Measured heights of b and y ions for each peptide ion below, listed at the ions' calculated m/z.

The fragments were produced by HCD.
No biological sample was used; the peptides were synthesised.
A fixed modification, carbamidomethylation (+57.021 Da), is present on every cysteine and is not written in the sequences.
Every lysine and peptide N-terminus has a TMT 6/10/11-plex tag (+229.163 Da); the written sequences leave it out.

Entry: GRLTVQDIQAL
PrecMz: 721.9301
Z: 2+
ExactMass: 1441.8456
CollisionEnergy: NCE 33
mz_array: [620.86, 500.29, 656.38, 556.83, 999.58, 1112.66, 132.10, 203.14, 331.20, 442.78, 1000.57, 1240.72, 443.29, 756.49, 884.55]
intensity_array: [100, 91, 44, 23, 13, 7, 5, 4, 4, 4, 4, 3, 2, 2, 2]
assignment: ["b9^2", "b7^2", "b10^2", "b8^2", "b7", "b8", "y1", "y2", "y3", "b6^2", "y9", "b9", "b2", "b5", "b6"]

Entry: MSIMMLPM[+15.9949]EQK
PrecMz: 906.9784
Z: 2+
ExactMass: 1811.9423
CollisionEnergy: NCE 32
mz_array: [936.49, 823.41, 692.37, 877.47, 561.33, 448.24, 361.21, 376.28, 504.33, 633.38, 990.55, 1252.63, 1121.59, 780.41]
intensity_array: [100, 95, 74, 65, 53, 45, 44, 44, 36, 16, 10, 6, 5, 3]
assignment: ["b6", "b5", "b4", "y5", "b3", "b2", "b1", "y1", "y2", "y3", "y6", "y8", "y7", "y4"]

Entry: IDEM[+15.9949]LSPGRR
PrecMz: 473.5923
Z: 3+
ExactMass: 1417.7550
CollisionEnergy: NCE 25
mz_array: [458.28, 485.29, 481.25, 587.32, 734.36, 243.15, 175.12, 416.73, 622.83, 286.67, 572.33, 847.44, 934.48, 343.21, 343.25, 388.24, 685.41, 538.76]
intensity_array: [100, 89, 88, 84, 66, 58, 52, 49, 34, 26, 26, 17, 10, 9, 8, 6, 6, 4]
assignment: ["b2", "y4", "y8^2", "b3", "b4", "y4^2", "y1", "y7^2", "b9^2", "y5^2", "y5", "b5", "b6", "y6^2", "b1", "y3", "y6", "y9^2"]

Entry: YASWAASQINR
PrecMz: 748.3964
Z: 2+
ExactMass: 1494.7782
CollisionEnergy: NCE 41
mz_array: [175.12, 393.23, 551.30, 737.38, 808.42, 464.27, 879.46, 1103.56, 688.37, 759.41, 966.49, 1032.52, 1321.67, 945.49, 530.30, 617.34, 289.16]
intensity_array: [100, 63, 55, 44, 40, 38, 21, 18, 14, 14, 14, 14, 13, 12, 9, 9, 8]
assignment: ["y1", "b1", "b3", "b4", "b5", "b2", "b6", "y10", "y6", "y7", "b7", "y9", "b10", "y8", "y4", "y5", "y2"]

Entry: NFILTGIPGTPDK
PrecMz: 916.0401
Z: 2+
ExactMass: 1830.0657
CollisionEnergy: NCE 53
mz_array: [344.21, 491.28, 376.28, 604.37, 588.36, 717.45, 818.50, 843.48, 875.52]
intensity_array: [100, 64, 27, 24, 10, 8, 2, 1, 1]
assignment: ["b1", "b2", "y1", "b3", "y3", "b4", "b5", "y6", "b6"]

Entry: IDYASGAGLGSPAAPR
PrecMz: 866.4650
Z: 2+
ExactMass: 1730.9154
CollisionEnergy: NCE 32
mz_array: [458.28, 1274.65, 1389.68, 343.25, 1040.55, 621.34, 692.38, 1111.59, 1221.63, 272.17, 511.30, 953.52, 964.49, 825.46, 907.47, 779.41, 655.35, 1077.58, 836.44, 1134.60, 1460.76, 175.12, 896.49, 343.21, 598.33, 768.44, 1557.81, 414.25]
intensity_array: [100, 52, 41, 38, 29, 26, 26, 24, 19, 18, 18, 17, 16, 15, 14, 13, 12, 12, 9, 8, 8, 7, 7, 6, 4, 4, 3, 1]
assignment: ["b2", "y14", "y15", "b1", "y12", "b3", "b4", "y13", "b11", "y2", "y5", "y11", "b8", "y9", "b7", "b5", "y7", "b9", "b6", "b10", "b14", "y1", "y10", "y3", "y6", "y8", "b15", "y4"]

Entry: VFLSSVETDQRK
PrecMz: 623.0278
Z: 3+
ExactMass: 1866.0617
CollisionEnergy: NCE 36
mz_array: [330.72, 769.92, 1207.64, 763.46, 329.24, 476.31, 376.28, 438.76, 589.39, 991.57, 676.42, 639.85, 696.39, 862.52, 1278.69, 660.44, 746.40, 1191.65, 876.51, 1005.55, 596.33, 1092.61, 1391.77, 1104.62, 1538.84, 266.69, 388.23, 552.81]
intensity_array: [100, 37, 32, 21, 20, 17, 15, 14, 13, 13, 12, 11, 10, 10, 10, 9, 5, 5, 4, 4, 3, 3, 3, 2, 2, 1, 1, 1]
assignment: ["y3^2", "y11^2", "b9", "b5", "b1", "b2", "y1", "y5^2", "b3", "b7", "b4", "y9^2", "y10^2", "b6", "y9", "y3", "b11^2", "y8", "y5", "y6", "y8^2", "b8", "y10", "y7", "y11", "y2^2", "y4^2", "y7^2"]

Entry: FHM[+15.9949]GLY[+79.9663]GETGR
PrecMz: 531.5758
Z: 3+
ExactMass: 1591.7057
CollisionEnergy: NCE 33
mz_array: [359.68, 514.30, 762.28, 519.25, 331.17, 257.65, 932.39, 438.19, 333.19, 377.24, 416.22, 466.70, 537.74, 540.22, 875.37, 175.12, 232.14, 462.23, 630.77, 718.35, 661.33, 566.25, 709.80, 381.64]
intensity_array: [100, 97, 93, 68, 47, 43, 38, 28, 26, 25, 20, 18, 18, 18, 17, 15, 8, 8, 6, 6, 5, 3, 2, 1]
assignment: ["b4^2", "b2", "y6", "y5", "b3^2", "b2^2", "y8", "y7^2", "y3", "b1", "b5^2", "y8^2", "b6^2", "y9^2", "y7", "y1", "y2", "y4", "b8^2", "b4", "b3", "b7^2", "b10^2", "y6^2"]

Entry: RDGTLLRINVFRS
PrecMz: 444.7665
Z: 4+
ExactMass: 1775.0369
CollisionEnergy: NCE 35
mz_array: [502.80, 386.73, 559.35, 251.15, 409.22, 622.33, 443.27, 508.29, 638.38, 423.59, 347.88, 505.64, 735.41, 193.64, 373.23, 456.62, 609.87, 106.05, 262.15, 330.19, 446.26, 634.89, 695.89, 279.66, 684.42, 772.45]
intensity_array: [100, 80, 80, 67, 60, 60, 53, 47, 47, 40, 27, 27, 27, 20, 20, 20, 20, 13, 13, 13, 13, 13, 13, 7, 7, 7]
assignment: ["y8^2", "b5^2", "y9^2", "b2^2", "y3", "y5", "b6^2", "y4", "y11^2", "b9^3", "b7^3", "b11^3", "y6", "b1^2", "y9^3", "b10^3", "y10^2", "y1", "y2", "b4^2", "y7^2", "b9^2", "y12^2", "b3^2", "b10^2", "b5"]

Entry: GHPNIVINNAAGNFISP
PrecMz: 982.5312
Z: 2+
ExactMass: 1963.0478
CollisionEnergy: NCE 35
mz_array: [424.25, 630.36, 847.50, 594.84, 748.43, 960.58, 537.82, 751.41, 824.94, 665.88, 635.35, 694.39, 1074.63, 203.10, 1188.67, 1259.71, 116.07, 1330.74, 287.19, 1501.81, 521.30, 1387.76]
intensity_array: [100, 74, 54, 44, 40, 32, 24, 22, 22, 19, 17, 17, 13, 11, 10, 10, 6, 6, 5, 3, 2, 2]
assignment: ["b2", "b10^2", "b6", "b9^2", "b5", "b7", "b8^2", "b13^2", "b14^2", "b11^2", "b4", "b12^2", "b8", "y2", "b9", "b10", "y1", "b11", "b1", "b13", "b3", "b12"]

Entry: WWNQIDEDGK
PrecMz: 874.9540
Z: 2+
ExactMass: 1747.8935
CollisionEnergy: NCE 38
mz_array: [433.30, 416.25, 677.37, 792.39, 844.43, 716.37, 602.33, 548.32, 1072.54, 905.48, 376.28, 1316.61, 1147.58, 1333.66, 957.51, 1033.54, 1201.58]
intensity_array: [100, 63, 29, 28, 28, 25, 19, 17, 17, 16, 15, 15, 14, 13, 9, 7, 4]
assignment: ["y2", "b1", "y4", "y5", "b4", "b3", "b2", "y3", "b6", "y6", "y1", "b8", "y8", "y9", "b5", "y7", "b7"]

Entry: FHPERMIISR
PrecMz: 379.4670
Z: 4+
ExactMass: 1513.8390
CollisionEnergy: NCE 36
mz_array: [377.24, 501.28, 452.76, 175.12, 375.24, 262.15, 619.36, 488.32, 388.23, 448.75, 299.50, 334.52, 370.70, 380.21, 569.81, 257.65, 570.81]
intensity_array: [100, 72, 44, 42, 35, 29, 28, 21, 17, 5, 4, 4, 3, 3, 3, 2, 2]
assignment: ["b1", "y8^2", "y7^2", "y1", "y3", "y2", "y5", "y4", "y6^2", "b5^2", "b5^3", "y8^3", "b4^2", "y9^3", "y9^2", "b2^2", "b7^2"]